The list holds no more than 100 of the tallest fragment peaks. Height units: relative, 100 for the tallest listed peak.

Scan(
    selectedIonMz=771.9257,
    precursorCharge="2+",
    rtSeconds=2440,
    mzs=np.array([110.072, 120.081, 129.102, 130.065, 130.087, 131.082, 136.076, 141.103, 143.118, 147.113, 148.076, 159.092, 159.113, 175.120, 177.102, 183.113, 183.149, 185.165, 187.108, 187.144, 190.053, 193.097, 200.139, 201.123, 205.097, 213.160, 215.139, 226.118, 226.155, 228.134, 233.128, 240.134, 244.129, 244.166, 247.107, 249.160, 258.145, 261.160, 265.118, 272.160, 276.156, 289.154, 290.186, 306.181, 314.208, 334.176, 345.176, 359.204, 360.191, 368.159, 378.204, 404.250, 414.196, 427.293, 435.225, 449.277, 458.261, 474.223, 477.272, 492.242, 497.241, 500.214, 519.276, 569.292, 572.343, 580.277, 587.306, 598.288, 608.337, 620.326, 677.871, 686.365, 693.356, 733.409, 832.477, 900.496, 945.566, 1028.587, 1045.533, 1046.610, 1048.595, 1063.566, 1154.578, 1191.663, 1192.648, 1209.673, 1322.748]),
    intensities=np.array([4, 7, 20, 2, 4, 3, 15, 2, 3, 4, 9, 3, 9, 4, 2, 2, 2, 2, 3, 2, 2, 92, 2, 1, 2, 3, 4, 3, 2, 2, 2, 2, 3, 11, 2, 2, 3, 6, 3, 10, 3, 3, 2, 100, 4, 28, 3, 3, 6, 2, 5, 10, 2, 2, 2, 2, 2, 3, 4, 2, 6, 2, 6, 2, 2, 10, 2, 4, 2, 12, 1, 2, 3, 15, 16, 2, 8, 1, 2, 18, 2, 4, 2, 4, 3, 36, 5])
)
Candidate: (+57.02)-YLYTLVITDKEK (high)
Modifications: carbamidomethylation on the N-terminus
Formula: C72H115N15O22
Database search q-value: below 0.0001
Protein's organism: Homo sapiens
Observed mass: 1541.837 Da
Fragment ions:
  129.102 y1-H2O
  130.087 y1-NH3
  136.076 Y immonium
  147.113 y1
  185.165 internal LV-CO
  187.144 internal TL-CO
  193.097 a1
  213.160 internal LV
  215.139 internal TL
  244.129 internal DK
  247.107 internal YT-H2O
  258.145 y2-H2O
  265.118 internal YT
  276.156 y2
  306.181 a2
  314.208 internal TLV
  334.176 b2
  345.176 internal TDK
  360.191 internal LYT-H2O
  378.204 internal LYT
  404.250 y3
  427.293 internal TLVI
  458.261 internal ITDK
  474.223 internal TDKE
  477.272 internal YTLV
  497.241 b3
  519.276 y4
  580.277 b4-H2O
  598.288 b4
  620.326 y5
  693.356 b5-H2O
  733.409 y6
  832.477 y7
  945.566 y8
  1046.610 y9
  1191.663 y10-H2O
  1192.648 y10-NH3
  1209.673 y10
  1322.748 y11

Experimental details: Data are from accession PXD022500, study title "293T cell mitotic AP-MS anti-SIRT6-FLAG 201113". Species sampled: Homo sapiens. Sample details: strain: HEK293T; material: cells; treatment: paclitaxel (mitotic arrest); time: mitosis; medium: DMEM with 10% fetal bovine serum; extract: anti-FLAG immunoprecipitation, in-gel digest. Enzyme: trypsin. The instrument in this experiment was Q Exactive HF; ions were fragmented by HCD.